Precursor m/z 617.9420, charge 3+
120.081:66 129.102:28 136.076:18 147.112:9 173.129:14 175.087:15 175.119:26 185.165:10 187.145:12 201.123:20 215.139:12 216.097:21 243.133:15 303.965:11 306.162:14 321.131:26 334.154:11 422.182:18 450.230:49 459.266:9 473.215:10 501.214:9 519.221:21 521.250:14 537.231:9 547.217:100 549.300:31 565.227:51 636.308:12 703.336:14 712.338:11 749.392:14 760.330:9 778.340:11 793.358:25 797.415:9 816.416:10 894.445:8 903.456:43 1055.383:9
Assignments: imm. F 120.081 | y1 175.119 | y4 450.230 | y5 549.300 | y12-H2O^2+ 703.336 | y12^2+ 712.338 | y7 797.415 | b9 1055.383
Sequence: C(+39.99)GDLC(+57.02)THVETFVSSTR
Match confidence: outside chance
Neutral mass: 1850.804 Da

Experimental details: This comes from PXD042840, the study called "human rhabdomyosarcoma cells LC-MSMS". Sample: Homo sapiens. Conditions of this sample: run type: blank. The proteins underwent trypsin digestion. The measurements used Q Exactive HF as the mass spectrometer and HCD for fragmentation.